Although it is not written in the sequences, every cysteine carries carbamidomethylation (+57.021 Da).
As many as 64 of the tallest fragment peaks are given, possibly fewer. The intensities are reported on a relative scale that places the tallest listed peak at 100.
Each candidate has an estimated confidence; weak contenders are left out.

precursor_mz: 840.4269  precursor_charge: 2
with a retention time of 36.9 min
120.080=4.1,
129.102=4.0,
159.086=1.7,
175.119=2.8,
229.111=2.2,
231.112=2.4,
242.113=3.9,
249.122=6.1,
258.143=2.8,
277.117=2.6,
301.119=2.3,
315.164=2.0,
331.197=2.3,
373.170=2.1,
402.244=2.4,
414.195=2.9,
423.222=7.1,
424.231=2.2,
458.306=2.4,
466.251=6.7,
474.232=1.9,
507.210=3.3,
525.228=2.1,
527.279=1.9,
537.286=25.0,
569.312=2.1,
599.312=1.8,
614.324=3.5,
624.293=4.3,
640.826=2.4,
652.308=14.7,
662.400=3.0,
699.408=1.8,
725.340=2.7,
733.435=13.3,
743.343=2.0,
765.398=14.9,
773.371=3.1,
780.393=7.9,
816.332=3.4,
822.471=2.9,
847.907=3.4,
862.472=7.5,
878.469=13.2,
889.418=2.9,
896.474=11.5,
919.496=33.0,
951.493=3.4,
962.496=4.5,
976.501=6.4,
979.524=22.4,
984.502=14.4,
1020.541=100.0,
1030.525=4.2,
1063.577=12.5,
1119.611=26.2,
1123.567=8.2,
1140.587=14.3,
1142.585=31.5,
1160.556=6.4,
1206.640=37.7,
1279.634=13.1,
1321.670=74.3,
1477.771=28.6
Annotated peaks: y1 +R at 175.119 | y3 +NI at 402.244 | y5 +FI at 662.400 | y6 +A at 733.435 | y7 +E at 862.472 | y8 +G at 919.496 | y9 +T at 1020.541 | y10 +V at 1119.611 | y11 +S at 1206.640 | y12 +D at 1321.670 | y14 +GV at 1477.771 | b3-H2O at 242.113 | b8-H2O at 743.343 | internal-TGV at 258.143 | internal-TGVD at 373.170 | imm(F) at 120.080
Peptide matches:
1) TTGVDSVTGEAFINIR (prob. 99%)
Modified residues: none
Chemical formula: C72H118N20O26
Theoretical neutral mass: 1678.8526 Da
Share of listed intensity explained: 52%
Bond coverage: 11 of 15
Source protein: Activator of Hsp90 ATPase AHSA1-like N-terminal domain-containing protein (PPAR00522_LOCUS17314, A0A7S0YN41)
Position in protein: 60-75
Precursor neutral mass: 1678.839 Da

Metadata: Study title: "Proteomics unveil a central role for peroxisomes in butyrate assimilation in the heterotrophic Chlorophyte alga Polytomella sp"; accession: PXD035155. Source species: Polytomella sp. SAG 198.80. Recorded for this sample: strain: SAG 198.80; material: cells; medium: HAP medium with acetate (1 gC/L); time: exponential growth phase. Protease used: trypsin. Spectra were acquired on Q Exactive HF.